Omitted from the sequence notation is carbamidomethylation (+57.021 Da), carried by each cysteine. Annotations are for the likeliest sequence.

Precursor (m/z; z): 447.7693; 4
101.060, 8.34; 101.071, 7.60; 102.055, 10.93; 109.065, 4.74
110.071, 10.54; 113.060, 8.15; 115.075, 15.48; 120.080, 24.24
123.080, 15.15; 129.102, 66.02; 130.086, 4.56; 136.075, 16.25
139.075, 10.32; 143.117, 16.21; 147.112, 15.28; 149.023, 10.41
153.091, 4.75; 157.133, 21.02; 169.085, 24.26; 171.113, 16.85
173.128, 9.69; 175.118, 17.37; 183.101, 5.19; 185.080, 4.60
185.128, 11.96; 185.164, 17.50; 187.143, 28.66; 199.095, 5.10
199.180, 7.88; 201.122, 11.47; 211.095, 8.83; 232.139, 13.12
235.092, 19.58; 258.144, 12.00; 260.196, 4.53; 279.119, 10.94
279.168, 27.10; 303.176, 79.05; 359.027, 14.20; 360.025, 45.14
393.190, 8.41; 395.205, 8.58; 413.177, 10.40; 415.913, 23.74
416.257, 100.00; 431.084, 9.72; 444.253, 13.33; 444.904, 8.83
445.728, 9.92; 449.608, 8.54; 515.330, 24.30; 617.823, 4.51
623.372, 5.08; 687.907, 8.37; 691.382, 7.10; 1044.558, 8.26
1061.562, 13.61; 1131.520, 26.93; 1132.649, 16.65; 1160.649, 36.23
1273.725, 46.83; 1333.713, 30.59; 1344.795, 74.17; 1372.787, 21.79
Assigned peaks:
175.118 y(1)
232.139 y(2)
303.176 y(3)
416.257 y(4)
515.330 y(5)
258.144 b(2)
1061.562 b(9)
1160.649 b(10)
1273.725 b(11)
1372.787 b(12)
1044.558 b(9)-NH3
1132.649 a(10)
1344.795 a(12)
120.080 F immonium
ID: GK(+72.02)FM(+15.99)KPGKVVLVLAGR
Reliability: low, 50%
Other candidates: GK(+72.02)FMKP(+15.99)GKVVLVLAGR [very low, 20%]
Same sequence; the site is what is uncertain.
Neutral mass: 1787.048 Da

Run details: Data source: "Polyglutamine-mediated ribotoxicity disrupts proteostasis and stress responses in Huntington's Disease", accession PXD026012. Species in the dataset: Homo sapiens and Mus musculus. Recorded for this sample: method: HCD, Orbitrap MS/MS peak list (MaxQuant). Peptides were generated by digestion with trypsin. Fragment peaks have been charge-reduced to 1+ wherever their charge could be determined.